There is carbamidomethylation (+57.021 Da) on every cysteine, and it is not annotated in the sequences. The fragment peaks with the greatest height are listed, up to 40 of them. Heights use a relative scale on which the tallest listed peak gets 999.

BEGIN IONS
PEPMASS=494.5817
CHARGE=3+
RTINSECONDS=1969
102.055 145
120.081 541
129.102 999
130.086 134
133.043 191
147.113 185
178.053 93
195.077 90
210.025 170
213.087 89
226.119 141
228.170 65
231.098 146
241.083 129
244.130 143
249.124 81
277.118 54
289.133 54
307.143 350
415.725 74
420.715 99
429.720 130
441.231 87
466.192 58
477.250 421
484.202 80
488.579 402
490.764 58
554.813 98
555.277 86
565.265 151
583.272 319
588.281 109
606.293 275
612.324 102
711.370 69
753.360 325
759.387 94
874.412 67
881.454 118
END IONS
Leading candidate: EEDKVKFEGLCK
Estimated confidence: 99%
Lower-ranked matches: nothing close
Modifications: only the fixed ones; Theoretical neutral mass: 1480.7232 Da; Explained intensity: 83%; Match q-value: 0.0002; Precursor neutral mass: 1480.723 Da
Labelled peaks:
129.102  y1-H2O
120.081  imm F
477.250  y4
488.579  parent-H2O^3+
307.143  y2
753.360  y6
583.272  b5-H2O
606.293  y5
133.043  imm C(cam)
147.113  y1
231.098  a2
102.055  a1
244.130  int(DK)
130.086  y1-NH3
429.720  b7-H2O^2+
241.083  b2-H2O
881.454  y7
588.281  y5-H2O
612.324  y10^2+
554.813  y9^2+
441.231  y7^2+
249.124  int(FE-CO)
484.202  b4-H2O
711.370  b6-H2O
228.170  int(KV)
490.764  y8^2+
289.133  y2-H2O
277.118  int(FE)

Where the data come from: enzyme=trypsin. Peptides were fragmented with HCD and the spectra were recorded on Q Exactive.